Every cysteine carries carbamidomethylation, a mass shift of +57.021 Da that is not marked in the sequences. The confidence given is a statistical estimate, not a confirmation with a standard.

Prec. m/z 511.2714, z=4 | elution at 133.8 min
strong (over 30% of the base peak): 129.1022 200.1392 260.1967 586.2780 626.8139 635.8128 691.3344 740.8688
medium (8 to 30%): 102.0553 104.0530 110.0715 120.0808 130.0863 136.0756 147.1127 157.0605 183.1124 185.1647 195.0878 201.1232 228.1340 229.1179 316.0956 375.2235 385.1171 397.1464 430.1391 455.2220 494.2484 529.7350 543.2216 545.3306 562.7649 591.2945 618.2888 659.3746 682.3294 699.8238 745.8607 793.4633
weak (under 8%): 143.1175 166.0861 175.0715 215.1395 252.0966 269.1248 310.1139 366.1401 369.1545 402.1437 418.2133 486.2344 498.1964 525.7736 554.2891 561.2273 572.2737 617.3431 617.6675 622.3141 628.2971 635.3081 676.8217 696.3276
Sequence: SN[Deamidated]GHIYDNRIVLNGIDLK
Confidence: fairly confident, 90%
Formula: C89H144N26O29; Precursor error: -1.3 ppm; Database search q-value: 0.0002; Protein: UDP-N-acetylglucosamine--peptide N-acetylglucosaminyltransferase 110 kDa subunit (OGT, O15294); Residues the ladder does not order: S1-H4, I5-R9, G14-I15
What each peak is: 147.11 = y1 +K, 260.20 = y2 +L, 375.22 = y3 +D, 545.33 = y5 +GI, 659.37 = y6 +N, 397.15 = b4, 529.74 = b9^2, 586.28 = b10^2 +I, 635.81 = b11^2 +V, 129.10 = y1-H2O, 130.09 = y1-NH3, 740.87 = b13-NH3^2, 175.07 = a2, 369.15 = a4, 310.11 = internal N[Deamidated]GH, 110.07 = imm(H), 136.08 = imm(Y)

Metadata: Biological source: Homo sapiens. Sample conditions: material: brain; extract: sarkosyl-insoluble fraction; method: label-free LC-MS/MS, Q Exactive Plus. Cleavage enzyme: trypsin. The data were collected using HCD fragmentation.